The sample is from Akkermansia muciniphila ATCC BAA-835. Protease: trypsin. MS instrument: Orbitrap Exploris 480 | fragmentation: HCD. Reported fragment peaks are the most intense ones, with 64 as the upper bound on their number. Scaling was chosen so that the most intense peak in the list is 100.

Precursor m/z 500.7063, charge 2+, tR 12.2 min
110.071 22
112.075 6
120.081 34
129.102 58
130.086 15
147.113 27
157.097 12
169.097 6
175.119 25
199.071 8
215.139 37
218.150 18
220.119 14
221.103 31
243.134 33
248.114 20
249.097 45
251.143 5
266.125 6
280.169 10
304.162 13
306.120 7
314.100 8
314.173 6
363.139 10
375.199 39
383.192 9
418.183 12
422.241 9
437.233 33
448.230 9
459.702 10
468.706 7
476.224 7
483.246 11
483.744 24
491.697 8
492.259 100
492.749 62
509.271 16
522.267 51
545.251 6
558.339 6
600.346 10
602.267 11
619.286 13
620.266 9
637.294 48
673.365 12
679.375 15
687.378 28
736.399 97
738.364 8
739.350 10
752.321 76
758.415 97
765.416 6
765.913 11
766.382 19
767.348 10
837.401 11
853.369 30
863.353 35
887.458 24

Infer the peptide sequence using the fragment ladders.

Converting the precursor at m/z 500.7063 (2+) to neutral mass gives 999.398 Da.

The y ions, taken from the C-terminus, build up from water plus a proton (19.018):
y1 175.119: +156.101 = R
y2 304.162: +129.043 = E
y3 375.199: +71.037 = A
y4 522.267: +147.068 = F
y5 637.294: +115.027 = D
y6 752.321: +115.027 = D
y7 853.369: +101.048 = T
Subtract the last y ion from the whole peptide (MH+): 147.04 = M(+15.99)

The matching sequence is M(+15.99)TDDFAER, which has a calculated mass of 999.397 Da.

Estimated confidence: 99%
Ion assignments: y1 (175.119), y2 (304.162), y3 (375.199), y4 (522.267), y5 (637.294), y6 (752.321), y7 (853.369), y5-18 (619.286), y5-17 (620.266), y7-18^2 (418.183), precursor-64^2 (468.706), precursor-18^2 (491.697), F immonium (120.081)
Further peaks fit a co-eluting peptide: QHGGLSGFAK (2+), giving y1 (147.113), y2 (218.150), b2 (266.125), y4 (422.241), y5 (509.271), y7 (679.375), y8 (736.399)